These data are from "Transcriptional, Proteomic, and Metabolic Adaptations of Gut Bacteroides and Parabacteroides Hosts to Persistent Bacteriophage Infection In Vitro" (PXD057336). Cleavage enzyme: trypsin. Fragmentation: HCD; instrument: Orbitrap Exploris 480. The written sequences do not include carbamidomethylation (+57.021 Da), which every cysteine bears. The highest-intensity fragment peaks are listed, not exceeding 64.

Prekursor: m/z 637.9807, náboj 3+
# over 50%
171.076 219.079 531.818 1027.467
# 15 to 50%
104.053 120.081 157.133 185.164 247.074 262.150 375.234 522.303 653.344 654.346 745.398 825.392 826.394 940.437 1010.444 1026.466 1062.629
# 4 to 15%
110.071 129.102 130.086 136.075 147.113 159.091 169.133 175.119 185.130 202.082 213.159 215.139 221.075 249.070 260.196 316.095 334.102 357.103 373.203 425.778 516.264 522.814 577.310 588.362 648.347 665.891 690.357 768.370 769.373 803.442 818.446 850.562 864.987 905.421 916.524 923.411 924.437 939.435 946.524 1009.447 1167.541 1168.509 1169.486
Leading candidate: ENPSHIGVAFDPAGPTFR
Certainty: 0.60
Competing matches: other (confidence 0.40)
Matched peaks:
mz,ion
745.398,y7
120.081,imm F
175.119,y1
373.203,y7^2+
577.310,y5
648.347,y6
110.071,imm H
1167.541,b11
Another precursor seems to contribute: DMSNGDMFLSR (2+), giving b2 247.074, y2 262.150, y3 375.234, y4 522.303, y5 653.344, y6 768.370, y7 825.392, y8 939.435, y9 1026.466